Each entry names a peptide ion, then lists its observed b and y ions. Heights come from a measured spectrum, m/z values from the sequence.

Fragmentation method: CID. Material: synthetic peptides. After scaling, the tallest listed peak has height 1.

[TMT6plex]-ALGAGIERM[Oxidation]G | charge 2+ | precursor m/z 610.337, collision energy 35
223.075:0.030 [y2] | 301.207:0.380 [b1]
379.176:0.250 [y3] | 403.695:0.010 [y8++]
414.291:0.260 [b2] | 460.237:0.010 [y9++]
471.313:0.120 [b3] | 499.303:1.000 [b8++]
508.218:0.090 [y4] | 542.350:0.180 [b4]
572.821:0.290 [b9++] | 599.371:0.190 [b5]
621.302:0.030 [y5] | 678.324:0.090 [y6]
712.456:0.310 [b6] | 749.361:0.050 [y7]
806.383:0.310 [y8] | 841.498:0.630 [b7]
919.467:0.230 [y9] | 997.599:0.090 [b8]

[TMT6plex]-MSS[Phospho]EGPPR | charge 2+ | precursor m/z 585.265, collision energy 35
175.119:0.080 [y1] | 213.627:0.020 [y4++]
272.172:0.080 [y2] | 361.211:0.070 [b1]
369.224:0.370 [y3] | 405.163:0.020 [y7++]
426.246:1.000 [y4] | 448.243:0.050 [b2]
555.289:0.710 [y5] | 615.241:0.040 [b3]
722.287:0.050 [y6] | 744.284:0.120 [b4]
801.305:0.230 [b5] | 809.319:0.020 [y7]
898.358:0.050 [b6] | 995.411:0.050 [b7]

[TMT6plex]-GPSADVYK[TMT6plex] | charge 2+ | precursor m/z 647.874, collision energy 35
287.192:0.101 [b1] | 376.276:0.209 [y1]
377.221:0.014 [y4++] | 384.244:0.014 [b2]
471.276:0.054 [b3] | 504.782:0.014 [y7++]
539.339:0.209 [y2] | 542.314:0.101 [b4]
638.407:1.000 [y3] | 657.341:0.676 [b5]
753.434:0.142 [y4] | 756.409:0.135 [b6]
824.472:0.068 [y5] | 911.504:0.034 [y6]
919.472:0.149 [b7] | 1008.556:0.230 [y7]

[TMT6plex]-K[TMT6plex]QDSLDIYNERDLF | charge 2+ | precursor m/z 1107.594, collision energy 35
550.298:0.080 [y4] | 587.428:0.130 [b1]
629.874:0.020 [b7++] | 679.341:0.030 [y5]
711.406:0.020 [b8++] | 715.487:0.060 [b2]
768.427:0.020 [b9++] | 793.384:0.040 [y6]
814.384:0.020 [y13++] | 830.514:1.000 [b3]
832.948:0.080 [b10++] | 910.999:0.130 [b11++]
917.546:0.050 [b4] | 956.447:0.090 [y7]
968.512:0.890 [b12++] | 1025.054:0.190 [b13++]
1030.630:0.160 [b5] | 1069.531:0.910 [y8]
1145.657:0.900 [b6] | 1184.558:0.050 [y9]
1258.741:0.080 [b7] | 1297.642:0.020 [y10]
1384.674:0.510 [y11] | 1421.804:0.040 [b8]
1499.701:0.030 [y12] | 1535.847:0.020 [b9]
1627.760:0.020 [y13] | 1664.890:0.050 [b10]

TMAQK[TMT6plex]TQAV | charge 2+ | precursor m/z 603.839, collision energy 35
233.095:0.040 [b2] | 304.133:0.040 [b3]
317.182:0.050 [y3] | 388.247:0.010 [y5++]
395.228:0.110 [b5++] | 418.230:0.150 [y4]
432.191:0.050 [b4] | 445.752:0.210 [b6++]
452.277:0.140 [y6++] | 487.795:0.540 [y7++]
509.781:0.770 [b7++] | 545.300:1.000 [b8++]
553.315:0.040 [y8++] | 775.488:0.170 [y5]
789.449:0.350 [b5] | 890.497:0.190 [b6]
903.546:0.100 [y6] | 974.583:0.090 [y7]
1018.555:0.040 [b7]

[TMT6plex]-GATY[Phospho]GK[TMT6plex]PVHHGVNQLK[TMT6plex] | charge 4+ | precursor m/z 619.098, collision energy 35
245.184:0.010 [y2++] | 287.192:0.030 [b1]
309.213:0.010 [y3++] | 342.208:0.020 [y7+++]
358.229:0.050 [b2] | 366.234:0.010 [y4++]
376.276:0.480 [y1] | 387.895:0.020 [y8+++]
420.917:0.020 [y9+++] | 444.279:0.030 [y6++]
453.268:0.020 [y10+++] | 459.276:0.030 [b3]
483.927:0.070 [b9+++] | 489.360:0.420 [y2]
512.809:0.870 [y7++] | 529.613:0.480 [b10+++]
548.620:0.820 [b11+++] | 558.796:0.460 [b6++]
572.354:0.630 [y11+++] | 581.338:0.030 [y8++]
581.643:1.000 [b12+++] | 591.361:0.170 [y12+++]
607.323:0.170 [b7++] | 630.872:0.030 [y9++]
656.857:0.360 [b8++] | 662.343:0.470 [b14+++]
672.371:0.040 [y13+++] | 679.399:0.200 [y10++]
700.038:0.280 [b15+++] | 702.306:0.280 [b4]
706.054:0.100 [y14+++] | 725.386:0.790 [b9++]
729.733:0.030 [y15+++] | 731.461:0.580 [y4]
759.328:0.050 [b5] | 793.916:0.430 [b10++]
822.427:0.060 [b11++] | 830.530:0.180 [y5]
858.028:0.020 [y11++] | 871.961:0.150 [b12++]
886.538:0.030 [y12++] | 887.551:0.420 [y6]
928.982:0.050 [b13++] | 1024.610:0.030 [y7]

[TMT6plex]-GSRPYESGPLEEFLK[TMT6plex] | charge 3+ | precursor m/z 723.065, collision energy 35
265.666:0.020 [b3++] | 287.192:0.010 [b1]
374.224:0.020 [b2] | 376.276:0.380 [y1]
395.724:0.020 [b5++] | 447.760:0.020 [y5++]
460.245:0.200 [b6++] | 489.360:0.400 [y2]
503.761:0.060 [b7++] | 504.302:0.040 [y6++]
530.325:0.050 [b3] | 532.272:0.110 [b8++]
552.829:0.010 [y7++] | 580.799:0.120 [b9++]
581.339:0.090 [y8++] | 624.855:0.040 [y9++]
627.378:0.030 [b4] | 636.428:0.460 [y3]
637.341:0.370 [b10++] | 689.377:0.040 [y10++]
701.862:0.860 [b11++] | 765.471:0.450 [y4]
766.383:1.000 [b12++] | 790.441:0.030 [b5]
819.435:0.020 [y12++] | 839.917:0.540 [b13++]
894.513:0.210 [y5] | 896.459:0.240 [b14++]
897.485:0.080 [y13++] | 919.484:0.080 [b6]
941.001:0.020 [y14++] | 1006.516:0.970 [b7]
1007.597:0.610 [y6] | 1063.537:0.070 [b8]
1104.650:0.070 [y7] | 1161.672:0.060 [y8]
1248.704:0.080 [y9] | 1273.674:0.030 [b10]
1377.746:0.010 [y10] | 1402.716:0.030 [b11]
1531.759:0.030 [b12] | 1637.862:0.020 [y12]
1791.911:0.010 [b14]

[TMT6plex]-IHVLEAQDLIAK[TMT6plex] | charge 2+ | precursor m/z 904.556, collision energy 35
343.254:0.333 [b1] | 376.276:0.556 [y1]
447.313:0.444 [y2] | 458.787:0.167 [y6++]
480.313:0.389 [b2] | 560.397:0.222 [y3]
568.319:0.111 [b8++] | 579.382:0.500 [b3]
673.481:0.833 [y4] | 692.466:0.333 [b4]
716.922:0.111 [b11++] | 733.432:0.278 [y11++]
788.508:0.278 [y5] | 821.508:0.500 [b5]
892.545:0.444 [b6] | 916.567:0.222 [y6]
987.604:0.611 [y7] | 1020.604:0.222 [b7]
1116.646:0.556 [y8] | 1135.631:0.722 [b8]
1229.730:1.000 [y9] | 1248.715:0.278 [b9]
1328.799:0.278 [y10] | 1361.799:0.389 [b10]
1432.836:0.389 [b11] | 1465.858:0.444 [y11]

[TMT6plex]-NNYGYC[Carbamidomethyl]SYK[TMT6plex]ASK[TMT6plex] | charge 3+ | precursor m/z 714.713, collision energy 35
344.213:0.214 [b1] | 376.276:0.275 [y1]
446.305:0.316 [y4++] | 458.256:0.224 [b2]
463.308:0.418 [y2] | 527.837:0.326 [y5++]
534.345:0.633 [y3] | 571.353:0.235 [y6++]
621.319:0.275 [b3] | 651.368:0.377 [y7++]
678.341:1.000 [b4] | 732.900:0.112 [y8++]
761.410:0.888 [y9++] | 804.898:0.877 [b9++]
840.416:0.306 [b10++] | 841.404:0.602 [b5]
842.942:0.418 [y10++] | 883.932:0.265 [b11++]
891.603:0.357 [y4] | 899.964:0.857 [y11++]
1001.435:0.163 [b6] | 1054.666:0.061 [y5]
1088.467:0.092 [b7] | 1141.698:0.071 [y6]
1251.530:0.082 [b8] | 1301.729:0.041 [y7]
1521.814:0.051 [y9] | 1608.788:0.010 [b9]

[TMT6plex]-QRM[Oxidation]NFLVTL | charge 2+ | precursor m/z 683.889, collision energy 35
461.742:0.077 [b5++] | 518.284:0.539 [b6++]
567.818:1.000 [b7++] | 618.342:0.539 [b8++]
1134.629:0.077 [b7]

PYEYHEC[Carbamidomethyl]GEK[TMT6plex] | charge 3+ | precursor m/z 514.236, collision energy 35
261.123:0.070 [b2] | 345.648:0.060 [b5++]
361.689:0.030 [y4++] | 376.276:0.220 [y1]
390.166:0.050 [b3] | 410.169:0.110 [b6++]
426.210:0.030 [y5++] | 490.184:0.140 [b7++]
494.740:0.250 [y6++] | 505.318:0.210 [y2]
553.229:0.030 [b4] | 562.340:0.230 [y3]
576.271:0.290 [y7++] | 583.216:0.070 [b9++]
640.793:0.720 [y8++] | 690.288:0.100 [b5]
722.370:1.000 [y4] | 819.331:0.030 [b6]
851.413:0.070 [y5]

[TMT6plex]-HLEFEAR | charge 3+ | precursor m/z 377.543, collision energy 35
175.119:0.070 [y1] | 184.118:0.040 [b1++]
240.660:0.130 [b2++] | 246.156:0.520 [y2]
261.637:0.080 [y4++] | 305.182:1.000 [b3++]
367.229:0.830 [b1] | 382.701:0.030 [y6++]
443.237:0.350 [b5++] | 478.756:0.030 [b6++]
480.313:0.270 [b2] | 522.267:0.950 [y4]
609.356:0.170 [b3] | 651.310:0.200 [y5]
756.424:0.010 [b4] | 764.394:0.010 [y6]

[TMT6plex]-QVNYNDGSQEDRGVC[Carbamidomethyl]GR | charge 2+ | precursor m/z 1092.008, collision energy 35
358.229:0.030 [b1] | 457.297:0.050 [b2]
491.239:0.010 [y4] | 548.261:0.150 [y5]
571.340:0.030 [b3] | 610.775:0.020 [y11++]
704.362:0.210 [y6] | 734.403:0.040 [b4]
819.389:0.060 [y7] | 848.446:0.060 [b5]
863.864:0.010 [y15++] | 913.398:0.020 [y16++]
963.473:1.000 [b6] | 976.442:0.010 [b15++]
1004.953:0.060 [b16++] | 1020.495:0.020 [b7]
1220.544:0.580 [y11] | 1235.585:0.010 [b9]
1335.571:0.010 [y12] | 1364.628:0.080 [b10]
1479.655:0.310 [b11] | 1635.756:0.010 [b12]